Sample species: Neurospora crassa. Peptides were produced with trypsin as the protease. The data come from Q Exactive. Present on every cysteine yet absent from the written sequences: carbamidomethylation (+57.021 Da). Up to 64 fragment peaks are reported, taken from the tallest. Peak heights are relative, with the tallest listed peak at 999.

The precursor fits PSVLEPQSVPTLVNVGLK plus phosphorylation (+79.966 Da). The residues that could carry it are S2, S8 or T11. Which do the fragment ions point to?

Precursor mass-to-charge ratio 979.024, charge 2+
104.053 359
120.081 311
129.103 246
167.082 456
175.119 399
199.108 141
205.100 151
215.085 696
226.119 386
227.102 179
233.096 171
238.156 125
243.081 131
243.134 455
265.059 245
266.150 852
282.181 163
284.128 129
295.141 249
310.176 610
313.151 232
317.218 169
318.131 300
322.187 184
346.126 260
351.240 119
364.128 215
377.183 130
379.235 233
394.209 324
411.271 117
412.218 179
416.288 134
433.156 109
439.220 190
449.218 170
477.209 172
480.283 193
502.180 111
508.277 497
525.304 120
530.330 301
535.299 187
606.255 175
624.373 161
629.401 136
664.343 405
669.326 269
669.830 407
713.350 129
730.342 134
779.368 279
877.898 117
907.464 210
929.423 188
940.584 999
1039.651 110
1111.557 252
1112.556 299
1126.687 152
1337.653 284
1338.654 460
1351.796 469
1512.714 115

Placement on S2 fits b2 at 265.059, b3 at 364.128 and y13 at 1351.796; placement on S8 does not. S2 fits b2 at 265.059, y9 at 940.584 and y13 at 1351.796; the alternative, T11, fails to. PS[+79.9663]VLEPQSVPTLVNVGLK, with S2 as the site.

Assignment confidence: secure
Assigned peaks: y1-18 at 129.103; b2-98 at 167.082; b2 at 265.059; b3-98 at 266.150; internal-PQS-18 at 295.141; internal-PQS at 313.151; y3 at 317.218; b3 at 364.128; b4-98 at 379.235; internal-PQSV at 412.218; y4 at 416.288; a4 at 449.218; b4 at 477.209; b5-98 at 508.277; internal-PTLVN at 525.304; y5 at 530.330; b5 at 606.255; internal-PTLVNV at 624.373; y6 at 629.401; y9 at 940.584; y10 at 1039.651; y11 at 1126.687; y13 at 1351.796